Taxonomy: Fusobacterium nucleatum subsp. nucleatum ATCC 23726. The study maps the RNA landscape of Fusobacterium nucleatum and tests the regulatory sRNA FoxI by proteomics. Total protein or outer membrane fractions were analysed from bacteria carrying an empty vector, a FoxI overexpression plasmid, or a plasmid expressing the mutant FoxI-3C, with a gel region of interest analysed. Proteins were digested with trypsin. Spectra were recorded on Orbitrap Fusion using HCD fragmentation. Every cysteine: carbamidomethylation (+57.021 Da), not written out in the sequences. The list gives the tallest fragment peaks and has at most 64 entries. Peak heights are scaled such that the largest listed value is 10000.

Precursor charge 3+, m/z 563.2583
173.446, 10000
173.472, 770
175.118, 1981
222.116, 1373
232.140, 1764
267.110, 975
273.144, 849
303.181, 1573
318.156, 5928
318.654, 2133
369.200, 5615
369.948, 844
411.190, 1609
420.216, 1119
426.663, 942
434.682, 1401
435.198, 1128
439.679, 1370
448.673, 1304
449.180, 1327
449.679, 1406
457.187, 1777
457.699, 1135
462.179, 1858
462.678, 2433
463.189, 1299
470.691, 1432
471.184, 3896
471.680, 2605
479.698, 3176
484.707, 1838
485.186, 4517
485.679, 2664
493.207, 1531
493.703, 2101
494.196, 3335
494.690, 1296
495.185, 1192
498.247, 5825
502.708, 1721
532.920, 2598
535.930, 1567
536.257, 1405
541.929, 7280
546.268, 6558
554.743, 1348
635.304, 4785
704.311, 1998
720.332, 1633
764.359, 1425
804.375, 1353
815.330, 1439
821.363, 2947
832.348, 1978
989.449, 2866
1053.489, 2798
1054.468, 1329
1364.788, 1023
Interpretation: M[Oxidation]DRVTTFGEHEHGR (confidence 0.99)
Molecular formula: C69H106N24O24S | Monoisotopic mass: 1686.7533 Da | Intensity explained: 29% | Backbone bonds with an ion: 7 of 13 | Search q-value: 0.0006 | Protein match: Outer membrane protein transport protein, Ompp1/FadL/TodX family (HMPREF0397_0080, D5RA45) | Location: 363-376 | Measured neutral mass: 1686.753 Da | Order not shown by the fragments: M1-T6, G8-E9
Assignments: 175.118 y1 | 232.140 y2 | 369.200 y3 | 498.247 y4 | 635.304 y5 | 318.156 y5++ | 821.363 y7 | 411.190 y7++ | 720.332 b6 | 541.929 precursor-CH4SO+++